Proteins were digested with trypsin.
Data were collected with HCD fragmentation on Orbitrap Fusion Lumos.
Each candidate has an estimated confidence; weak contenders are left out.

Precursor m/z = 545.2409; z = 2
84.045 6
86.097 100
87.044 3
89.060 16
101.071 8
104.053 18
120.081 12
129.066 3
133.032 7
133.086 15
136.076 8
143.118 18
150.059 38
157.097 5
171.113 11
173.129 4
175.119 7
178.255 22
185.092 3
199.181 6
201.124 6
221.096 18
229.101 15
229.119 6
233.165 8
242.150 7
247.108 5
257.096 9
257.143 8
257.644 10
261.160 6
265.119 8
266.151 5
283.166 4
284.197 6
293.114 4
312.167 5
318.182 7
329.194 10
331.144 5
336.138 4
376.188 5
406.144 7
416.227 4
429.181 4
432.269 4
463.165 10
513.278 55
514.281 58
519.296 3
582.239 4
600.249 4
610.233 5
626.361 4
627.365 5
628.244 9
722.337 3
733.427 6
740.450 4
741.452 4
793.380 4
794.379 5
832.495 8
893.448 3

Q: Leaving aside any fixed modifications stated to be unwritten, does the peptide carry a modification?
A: No modifications to list.

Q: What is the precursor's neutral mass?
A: The expression (m/z − 1.00728) × 2 evaluates to 1088.467 Da.

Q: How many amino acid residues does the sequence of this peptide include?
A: 9 residues long.

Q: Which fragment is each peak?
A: 150.059 y1 +M, 221.096 y2 +A, 293.114 b2 +EY, 628.244 b5 +MGF, 331.144 y3-H2O, 406.144 b3-H2O, 463.165 b4-H2O, 610.233 b5-H2O, 265.119 a2, 600.249 a5, 318.182 int. GFI, 336.138 int. MGF, 84.045 immonium E-H2O, 86.097 immonium L/I, 101.071 immonium Q, 104.053 immonium M, 120.081 immonium F, 136.076 immonium Y

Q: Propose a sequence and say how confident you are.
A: EYMGFIQAM [98%]